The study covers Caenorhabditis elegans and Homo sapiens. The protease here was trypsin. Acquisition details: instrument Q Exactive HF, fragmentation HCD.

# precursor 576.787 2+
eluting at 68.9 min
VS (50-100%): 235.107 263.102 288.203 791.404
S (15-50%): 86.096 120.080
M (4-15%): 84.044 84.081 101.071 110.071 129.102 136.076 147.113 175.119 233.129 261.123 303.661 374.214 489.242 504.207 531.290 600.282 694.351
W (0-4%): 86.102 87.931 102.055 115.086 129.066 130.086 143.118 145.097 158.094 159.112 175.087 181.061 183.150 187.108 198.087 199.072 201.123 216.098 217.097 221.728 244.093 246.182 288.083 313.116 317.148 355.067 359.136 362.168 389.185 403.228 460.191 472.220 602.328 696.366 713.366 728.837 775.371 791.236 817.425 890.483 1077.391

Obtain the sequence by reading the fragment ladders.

The precursor appears at m/z 576.787 with charge 2+; its neutral mass is 1151.559 Da.

y series, C-terminal end first, starting from the mass of water plus a proton (19.018):
y1 175.119: +156.101 = R
y2 288.203: +113.084 = L/I
y3 403.228: +115.025 = D
y4 531.290: +128.062 = Q
y5 694.351: +163.061 = Y
y6 791.404: +97.053 = P
y7 890.483: +99.079 = V
Beyond the last y ion, up to the whole peptide (MH+): 262.08 = a gap (could be D + F, or M + M, in either order)

We read the b series from the N-terminus, starting from a proton (1.007):
b2 263.102: +262.095 = a gap (could be D + F, or M + M, in either order)
b3 362.168: +99.066 = V

Result: [262.095]VPYQDLR, incomplete where a mass is shown. L = Leu or Ile.

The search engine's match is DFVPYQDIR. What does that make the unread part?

DF weighs 262.095, for the gap of 262.095.
Its calculated mass is 1151.561 Da, and the precursor gives 1151.559.

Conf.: 99%
Ions assigned: [(235.107, "a2+"), (791.404, "y6+"), (263.102, "b2+"), (288.203, "y2+"), (86.096, "immonium L/I"), (120.080, "immonium F"), (175.119, "y1+"), (694.351, "y5+"), (233.129, "int PY-CO"), (504.207, "int PYQD"), (531.290, "y4+"), (84.044, "immonium Q-NH3"), (261.123, "int PY"), (136.076, "immonium Y"), (101.071, "immonium Q"), (890.483, "y7+"), (362.168, "b3+"), (403.228, "y3+"), (158.094, "y1-NH3+"), (216.098, "int QD-CO"), (244.093, "int QD")]